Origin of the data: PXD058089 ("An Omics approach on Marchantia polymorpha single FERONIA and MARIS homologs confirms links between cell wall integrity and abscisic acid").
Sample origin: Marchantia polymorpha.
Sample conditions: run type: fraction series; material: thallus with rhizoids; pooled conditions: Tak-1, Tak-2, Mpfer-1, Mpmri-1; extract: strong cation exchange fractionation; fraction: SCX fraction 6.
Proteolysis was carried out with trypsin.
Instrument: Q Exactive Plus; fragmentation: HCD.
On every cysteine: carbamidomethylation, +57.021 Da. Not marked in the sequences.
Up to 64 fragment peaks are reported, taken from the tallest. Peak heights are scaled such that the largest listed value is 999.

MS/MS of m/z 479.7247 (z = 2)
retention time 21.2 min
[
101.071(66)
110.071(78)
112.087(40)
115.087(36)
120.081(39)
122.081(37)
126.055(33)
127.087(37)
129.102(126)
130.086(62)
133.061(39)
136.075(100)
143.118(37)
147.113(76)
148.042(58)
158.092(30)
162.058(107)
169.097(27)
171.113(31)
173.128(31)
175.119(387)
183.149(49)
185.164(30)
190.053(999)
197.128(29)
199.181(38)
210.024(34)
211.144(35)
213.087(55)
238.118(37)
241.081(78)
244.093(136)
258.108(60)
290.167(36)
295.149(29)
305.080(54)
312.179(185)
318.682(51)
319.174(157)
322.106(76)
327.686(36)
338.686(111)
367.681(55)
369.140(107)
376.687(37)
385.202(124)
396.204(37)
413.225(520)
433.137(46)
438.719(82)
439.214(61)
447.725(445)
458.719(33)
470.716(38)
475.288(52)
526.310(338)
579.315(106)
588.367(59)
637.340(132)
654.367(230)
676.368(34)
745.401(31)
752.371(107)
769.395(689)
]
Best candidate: [Acetyl]-M[Oxidation]DQITHR
Estimated confidence: 99%
Elemental formula: C38H63N13O14S; Precursor mass error: +1.1 ppm; Protein match: soluble epoxide hydrolase (MARPO_0023s0163, A0A2R6XCX1); Location: 1-7; Taxon: Marchantia polymorpha; Precursor neutral mass: 957.435 Da
Peak assignments:
Q immonium	101.071
H immonium	110.071
R-NH3 immonium	112.087
y1-NH3	158.092
a1	162.058
y1	175.119
b1	190.053
b2-CH4SO	241.081
DQ internal	244.093
y2-NH3	295.149
b2	305.080
y2	312.179
y5-H2O^2+	318.682
y5-NH3^2+	319.174
y5^2+	327.686
b3-CH4SO	369.140
y6-NH3^2+	376.687
y6^2+	385.202
y3-NH3	396.204
y3	413.225
b3	433.137
precursor-CH4SO^2+	447.725
precursor-H2O^2+	470.716
y4	526.310
y5-NH3	637.340
y5	654.367
y6-NH3	752.371
y6	769.395